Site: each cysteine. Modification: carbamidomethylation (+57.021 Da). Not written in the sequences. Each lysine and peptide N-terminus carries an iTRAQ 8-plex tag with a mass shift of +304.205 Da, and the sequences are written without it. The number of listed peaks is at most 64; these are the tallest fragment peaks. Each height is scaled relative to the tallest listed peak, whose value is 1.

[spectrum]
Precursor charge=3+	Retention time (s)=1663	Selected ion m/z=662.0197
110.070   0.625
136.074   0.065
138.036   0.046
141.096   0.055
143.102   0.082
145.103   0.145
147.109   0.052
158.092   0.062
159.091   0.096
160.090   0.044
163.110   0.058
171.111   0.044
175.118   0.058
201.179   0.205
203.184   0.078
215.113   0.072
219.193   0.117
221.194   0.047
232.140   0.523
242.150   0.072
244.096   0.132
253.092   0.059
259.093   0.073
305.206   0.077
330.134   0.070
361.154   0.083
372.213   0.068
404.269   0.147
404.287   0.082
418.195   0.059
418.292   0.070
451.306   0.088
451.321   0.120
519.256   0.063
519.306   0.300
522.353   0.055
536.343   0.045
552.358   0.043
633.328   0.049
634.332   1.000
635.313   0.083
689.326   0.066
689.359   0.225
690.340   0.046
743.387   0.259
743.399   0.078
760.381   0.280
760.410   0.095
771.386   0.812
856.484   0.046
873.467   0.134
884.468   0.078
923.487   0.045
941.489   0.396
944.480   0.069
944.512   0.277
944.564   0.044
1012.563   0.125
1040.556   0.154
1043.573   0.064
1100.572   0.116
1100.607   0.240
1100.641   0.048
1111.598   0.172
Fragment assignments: {"y1": 175.118, "y2": 232.140, "y4": 418.195, "y5": 519.256, "y7": 689.359, "y8": 760.381, "y9": 873.467, "y10": 944.512, "y11": 1043.573, "y12": 1100.607, "b1": 404.287, "b2": 519.306, "b3": 634.332, "b4": 771.386, "b5": 884.468, "b6": 941.489, "b7": 1040.556, "b8": 1111.598, "y1-NH3": 158.092, "y2-NH3": 215.113, "y3-NH3": 330.134, "b6-H2O": 923.487, "a4": 743.399, "a5": 856.484, "a7": 1012.563, "internal IG": 171.111, "internal IAG": 242.150, "internal DH": 253.092, "imm. H": 110.070}
ID: VDDHIGVAIAGLTADGR, probability 0.99
Modifications: only the fixed ones
Formula: C78[13C]7H142N25[15N]O28
Precursor error: -16.1 ppm
Explained intensity: 68%

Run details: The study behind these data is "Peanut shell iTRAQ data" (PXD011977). The sample was taken from Arachis hypogaea. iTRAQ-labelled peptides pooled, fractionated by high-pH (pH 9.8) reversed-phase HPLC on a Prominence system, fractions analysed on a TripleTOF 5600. Experimental condition: run type: fraction series; material: shell; extract: high-pH reversed-phase peptide fraction; itraq channels: mixed treatment conditions. The digesting enzyme was trypsin. Acquired on TripleTOF 5600.